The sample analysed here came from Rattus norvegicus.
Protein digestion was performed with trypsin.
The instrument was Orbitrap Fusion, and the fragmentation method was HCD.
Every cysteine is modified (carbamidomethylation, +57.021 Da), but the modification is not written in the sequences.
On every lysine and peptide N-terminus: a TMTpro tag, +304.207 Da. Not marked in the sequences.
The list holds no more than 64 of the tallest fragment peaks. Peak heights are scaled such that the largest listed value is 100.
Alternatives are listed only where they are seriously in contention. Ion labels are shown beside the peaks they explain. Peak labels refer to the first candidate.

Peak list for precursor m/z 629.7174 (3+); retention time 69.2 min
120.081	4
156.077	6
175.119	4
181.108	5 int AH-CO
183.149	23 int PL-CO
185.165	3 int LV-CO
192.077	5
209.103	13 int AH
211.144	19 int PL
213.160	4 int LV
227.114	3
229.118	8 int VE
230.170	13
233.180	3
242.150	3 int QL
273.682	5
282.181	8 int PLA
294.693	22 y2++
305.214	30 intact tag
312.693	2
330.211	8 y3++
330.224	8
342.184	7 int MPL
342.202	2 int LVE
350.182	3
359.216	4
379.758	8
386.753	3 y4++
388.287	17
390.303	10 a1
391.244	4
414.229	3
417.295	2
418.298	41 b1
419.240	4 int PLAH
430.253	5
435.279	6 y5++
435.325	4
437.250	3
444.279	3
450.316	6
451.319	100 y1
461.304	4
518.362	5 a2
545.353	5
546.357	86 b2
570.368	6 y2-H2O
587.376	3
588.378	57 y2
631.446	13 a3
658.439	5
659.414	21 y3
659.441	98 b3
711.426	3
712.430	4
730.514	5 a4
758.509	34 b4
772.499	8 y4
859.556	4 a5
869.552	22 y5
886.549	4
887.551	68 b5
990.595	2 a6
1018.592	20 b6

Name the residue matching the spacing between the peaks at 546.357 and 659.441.
The match is leucine or isoleucine (L/I): gap 113.084, residue mass 113.084.

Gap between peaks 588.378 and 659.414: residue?
The residue mass of alanine (A) is 71.037, which matches the gap of 71.036.

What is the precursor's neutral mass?
The m/z less the proton mass (1.00728), all multiplied by 3, is 1886.130 Da.

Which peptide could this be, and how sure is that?
LQLVEMPLAHK
Confidence: very strong

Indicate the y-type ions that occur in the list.
y1, y2, y3, y4 and y5.